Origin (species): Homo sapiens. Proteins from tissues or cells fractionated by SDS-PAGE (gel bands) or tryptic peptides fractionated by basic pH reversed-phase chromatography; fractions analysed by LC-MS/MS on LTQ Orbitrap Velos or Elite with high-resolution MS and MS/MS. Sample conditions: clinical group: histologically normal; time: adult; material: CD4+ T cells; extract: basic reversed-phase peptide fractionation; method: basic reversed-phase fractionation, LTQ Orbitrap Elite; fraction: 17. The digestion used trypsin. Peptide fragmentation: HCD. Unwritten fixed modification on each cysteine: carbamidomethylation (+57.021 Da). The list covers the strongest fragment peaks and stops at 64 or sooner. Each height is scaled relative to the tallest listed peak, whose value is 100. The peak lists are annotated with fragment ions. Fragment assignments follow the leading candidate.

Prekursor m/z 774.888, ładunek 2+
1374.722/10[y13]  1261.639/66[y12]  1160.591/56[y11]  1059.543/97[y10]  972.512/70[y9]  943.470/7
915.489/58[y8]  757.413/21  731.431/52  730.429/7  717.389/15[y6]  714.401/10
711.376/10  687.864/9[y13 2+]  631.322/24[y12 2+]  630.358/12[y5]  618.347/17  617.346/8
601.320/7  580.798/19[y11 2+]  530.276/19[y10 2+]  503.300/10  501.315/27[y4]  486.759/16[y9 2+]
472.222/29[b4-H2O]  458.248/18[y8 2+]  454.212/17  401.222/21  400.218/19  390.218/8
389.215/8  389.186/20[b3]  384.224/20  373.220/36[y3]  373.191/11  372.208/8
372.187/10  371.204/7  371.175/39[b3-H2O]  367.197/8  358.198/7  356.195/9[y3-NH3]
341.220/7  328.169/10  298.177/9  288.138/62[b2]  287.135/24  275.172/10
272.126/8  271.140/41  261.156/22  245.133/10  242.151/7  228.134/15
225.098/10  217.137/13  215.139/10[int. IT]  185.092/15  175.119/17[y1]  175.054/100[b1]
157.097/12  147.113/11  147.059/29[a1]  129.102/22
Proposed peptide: [+43.0058]-MITTSGPTSEKPTR
Match confidence: high, 99%
Calculated monoisotopic mass: 1547.7614 Da
Species: Homo sapiens
Neutral mass: 1547.761 Da
Order taken from the database: P7-T8, P12-T13